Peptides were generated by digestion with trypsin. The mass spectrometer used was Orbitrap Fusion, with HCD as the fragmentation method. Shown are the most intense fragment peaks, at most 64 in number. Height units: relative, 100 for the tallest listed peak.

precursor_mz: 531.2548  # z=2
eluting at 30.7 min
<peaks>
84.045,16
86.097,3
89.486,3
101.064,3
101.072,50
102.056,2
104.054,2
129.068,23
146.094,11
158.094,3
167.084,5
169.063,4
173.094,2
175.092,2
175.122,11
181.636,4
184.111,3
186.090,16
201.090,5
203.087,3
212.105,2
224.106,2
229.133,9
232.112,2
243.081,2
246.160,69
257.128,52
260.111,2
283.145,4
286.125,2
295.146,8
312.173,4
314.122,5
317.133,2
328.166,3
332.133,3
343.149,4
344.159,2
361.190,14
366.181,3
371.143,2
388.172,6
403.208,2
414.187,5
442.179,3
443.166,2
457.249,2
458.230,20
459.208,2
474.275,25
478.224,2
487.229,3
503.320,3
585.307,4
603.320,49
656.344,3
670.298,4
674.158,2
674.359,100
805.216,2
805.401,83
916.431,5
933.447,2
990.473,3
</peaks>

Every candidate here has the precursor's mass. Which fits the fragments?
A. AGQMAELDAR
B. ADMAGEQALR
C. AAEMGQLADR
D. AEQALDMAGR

Option A. The number of matched b and y ions is 13 for A, 2 for B, 4 for C and 3 for D.

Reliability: very high, 99%
Labelled peaks:
* 84.045 = E-H2O immonium
* 86.097 = L/I immonium
* 101.072 = a2
* 102.056 = E immonium
* 104.054 = M immonium
* 129.068 = b2
* 158.094 = y1-NH3
* 173.094 = int. AE-CO
* 175.092 = int. MA-CO
* 175.122 = y1
* 186.090 = int. GQ
* 201.090 = int. AE
* 203.087 = int. MA
* 229.133 = a3
* 246.160 = y2
* 257.128 = b3
* 260.111 = int. QM
* 314.122 = int. MAE-H2O
* 317.133 = int. GQM
* 332.133 = int. MAE
* 344.159 = y3-NH3
* 361.190 = y3
* 371.143 = b4-NH3
* 388.172 = b4
* 403.208 = y7²⁺
* 442.179 = b5-NH3
* 457.249 = y4-NH3
* 458.230 = y8-H2O²⁺
* 459.208 = b5
* 474.275 = y4
* 487.229 = y9-NH3²⁺
* 585.307 = y5-H2O
* 603.320 = y5
* 656.344 = y6-H2O
* 674.359 = y6
* 805.401 = y7
* 916.431 = y8-NH3
* 933.447 = y8
* 990.473 = y9